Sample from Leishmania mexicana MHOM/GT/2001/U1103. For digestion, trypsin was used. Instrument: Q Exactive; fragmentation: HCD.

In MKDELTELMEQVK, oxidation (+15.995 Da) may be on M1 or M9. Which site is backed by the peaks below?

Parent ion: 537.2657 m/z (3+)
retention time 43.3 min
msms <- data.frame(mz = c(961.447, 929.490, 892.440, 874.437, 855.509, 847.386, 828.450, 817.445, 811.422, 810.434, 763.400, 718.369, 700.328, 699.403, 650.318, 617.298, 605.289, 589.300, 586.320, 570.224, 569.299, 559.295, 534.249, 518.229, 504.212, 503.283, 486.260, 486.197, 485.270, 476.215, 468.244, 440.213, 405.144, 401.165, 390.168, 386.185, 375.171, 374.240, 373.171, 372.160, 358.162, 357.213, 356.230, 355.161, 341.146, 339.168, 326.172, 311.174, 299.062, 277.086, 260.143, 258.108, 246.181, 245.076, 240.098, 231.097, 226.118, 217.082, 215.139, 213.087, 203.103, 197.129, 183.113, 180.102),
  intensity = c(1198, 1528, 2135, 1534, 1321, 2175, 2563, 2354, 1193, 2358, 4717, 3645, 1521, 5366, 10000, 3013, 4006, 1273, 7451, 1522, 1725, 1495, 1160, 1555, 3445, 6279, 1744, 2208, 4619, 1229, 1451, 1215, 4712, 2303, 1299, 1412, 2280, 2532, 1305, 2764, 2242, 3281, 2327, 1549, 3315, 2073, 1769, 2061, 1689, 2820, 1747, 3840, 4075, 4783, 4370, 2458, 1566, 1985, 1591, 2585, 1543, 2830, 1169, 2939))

Assigned site M9: MKDELTELM(ox)EQVK. The signal assigned to b4 at 504.212, y5 at 650.318 and y6 at 763.400 is compatible with M9 and not with M1.

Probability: 0.99
Peak labels: {"y5": 650.318, "y5-CH4SO": 586.320, "y4": 503.283, "y6-CH4SO": 699.403, "y6": 763.400, "M(ox)EQ internal": 405.144, "y4-H2O": 485.270, "y2": 246.181, "b4": 504.212, "y3-NH3": 357.213, "b5": 617.298, "ELM(ox)-H2O internal": 372.160, "y7-CH4SO": 828.450, "y3": 374.240, "y3-H2O": 356.230, "b3": 375.171, "DEL internal": 358.162, "b4-H2O": 486.197, "b7": 847.386, "y7": 892.440, "b2": 260.143, "y4-NH3": 486.260, "LM(ox)EQ internal": 518.229, "KDE-H2O internal": 355.161, "y7-H2O": 874.437, "y8-CH4SO": 929.490, "b6-H2O": 700.328, "KDE internal": 373.171, "ELM(ox) internal": 390.168, "a5": 589.300, "a4": 476.215}